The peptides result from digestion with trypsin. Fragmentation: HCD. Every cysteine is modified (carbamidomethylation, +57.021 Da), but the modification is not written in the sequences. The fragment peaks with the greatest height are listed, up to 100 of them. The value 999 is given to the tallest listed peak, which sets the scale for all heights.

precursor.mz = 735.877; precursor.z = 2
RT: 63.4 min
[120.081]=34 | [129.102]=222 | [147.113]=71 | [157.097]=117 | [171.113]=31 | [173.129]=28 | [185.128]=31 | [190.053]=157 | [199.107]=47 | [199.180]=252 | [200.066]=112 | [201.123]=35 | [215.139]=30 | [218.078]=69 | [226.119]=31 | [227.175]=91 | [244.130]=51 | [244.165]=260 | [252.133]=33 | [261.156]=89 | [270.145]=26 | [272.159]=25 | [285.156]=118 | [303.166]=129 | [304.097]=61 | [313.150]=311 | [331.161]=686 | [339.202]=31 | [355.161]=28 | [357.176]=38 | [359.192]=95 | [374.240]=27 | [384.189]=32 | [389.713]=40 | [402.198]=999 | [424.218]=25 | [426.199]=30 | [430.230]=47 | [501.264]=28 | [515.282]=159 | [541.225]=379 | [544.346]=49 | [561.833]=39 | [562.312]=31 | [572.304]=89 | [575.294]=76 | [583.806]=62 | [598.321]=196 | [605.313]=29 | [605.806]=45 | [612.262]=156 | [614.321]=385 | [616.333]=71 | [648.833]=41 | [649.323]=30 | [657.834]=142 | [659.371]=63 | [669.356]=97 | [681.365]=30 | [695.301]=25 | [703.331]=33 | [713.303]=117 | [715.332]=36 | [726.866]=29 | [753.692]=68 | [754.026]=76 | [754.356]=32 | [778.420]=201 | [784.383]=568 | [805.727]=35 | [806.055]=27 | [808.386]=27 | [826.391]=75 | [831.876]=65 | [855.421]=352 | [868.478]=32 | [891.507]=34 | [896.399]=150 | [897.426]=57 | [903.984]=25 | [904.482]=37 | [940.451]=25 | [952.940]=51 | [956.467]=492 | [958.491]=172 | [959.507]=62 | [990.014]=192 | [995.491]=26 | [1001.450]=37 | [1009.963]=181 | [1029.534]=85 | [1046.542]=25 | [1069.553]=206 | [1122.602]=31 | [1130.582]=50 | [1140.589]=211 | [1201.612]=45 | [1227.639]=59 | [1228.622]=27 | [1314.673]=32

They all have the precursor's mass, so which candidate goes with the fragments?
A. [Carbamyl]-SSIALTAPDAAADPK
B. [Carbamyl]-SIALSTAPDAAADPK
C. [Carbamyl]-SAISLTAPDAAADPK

The answer is [Carbamyl]-SSIALTAPDAAADPK, option A. b and y ions matched to peaks: 16 for A, 14 for B and 13 for C.

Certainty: 0.99
Matched peaks:
147.113,y1
244.165,y2
359.192,y3
430.230,y4
501.264,y5
572.304,y6
784.383,y8
855.421,y9
956.467,y10
1069.553,y11
1140.589,y12
218.078,b2
331.161,b3
402.198,b4
515.282,b5
616.333,b6
129.102,y1-H2O
200.066,b2-H2O
313.150,b3-H2O
384.189,b4-H2O
598.321,b6-H2O
669.356,b7-H2O
303.166,a3
726.866,parent-H2O^2
173.129,internal SI-CO
185.128,internal IA
201.123,internal SI
215.139,internal LT
252.133,internal TAP-H2O
270.145,internal TAP
272.159,internal SIA
355.161,internal APDA
426.199,internal PDAAA
541.225,internal PDAAAD